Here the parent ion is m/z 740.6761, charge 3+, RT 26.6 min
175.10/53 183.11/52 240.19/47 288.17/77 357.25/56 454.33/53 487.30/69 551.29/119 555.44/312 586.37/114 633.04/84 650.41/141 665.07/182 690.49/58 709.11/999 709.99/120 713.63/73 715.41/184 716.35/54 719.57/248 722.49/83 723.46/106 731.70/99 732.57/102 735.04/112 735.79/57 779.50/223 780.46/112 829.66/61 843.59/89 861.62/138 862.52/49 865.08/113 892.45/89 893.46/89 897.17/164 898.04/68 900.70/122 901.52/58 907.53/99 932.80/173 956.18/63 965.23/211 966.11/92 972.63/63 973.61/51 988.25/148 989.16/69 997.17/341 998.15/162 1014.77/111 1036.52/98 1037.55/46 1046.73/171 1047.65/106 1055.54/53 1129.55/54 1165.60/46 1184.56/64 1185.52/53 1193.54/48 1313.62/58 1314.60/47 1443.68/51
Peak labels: [(175.10, "y1 +R"), (551.29, "y5"), (650.41, "y6 +V"), (779.50, "y7 +E"), (907.53, "y8 +K"), (454.33, "y8²⁺"), (1036.52, "y9 +E"), (1165.60, "y10 +E"), (665.07, "y11²⁺ +Y"), (1443.68, "y12 +D"), (722.49, "y12²⁺"), (861.62, "y14²⁺ +YD"), (897.17, "y15²⁺ +A"), (932.80, "y16²⁺ +A"), (997.17, "y17²⁺ +E"), (1046.73, "y18²⁺ +V"), (357.25, "b3 +KVE"), (892.45, "b8"), (1055.54, "b9 +Y"), (1184.56, "b10 +E"), (1313.62, "b11 +E"), (1014.77, "b18-H2O²⁺"), (735.04, "precursor-H2O³⁺"), (780.46, "y7 iso1"), (1185.52, "b10 iso1"), (1314.60, "b11 iso1")]
Leading candidate: KVEAAYDDYEEKEVTM(ox)AGR (prob. 99%)
Modifications: oxidation on M16
Precursor mass error: +0.6 ppm
Matched intensity: 39%
Bond coverage: 14 of 18
Precursor neutral mass: 2219.006 Da

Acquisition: Experimental condition: organism: enrichment culture (Acetobacterium wieringae and Comamonas sp.); material: cells; medium: H2/bicarbonate minimal medium; treatment: no isoprene; time: 10 days. Enzyme used for proteolysis: trypsin. Run on Orbitrap Fusion Lumos, fragmented with HCD. Fragment tolerance: 0.5 m/z.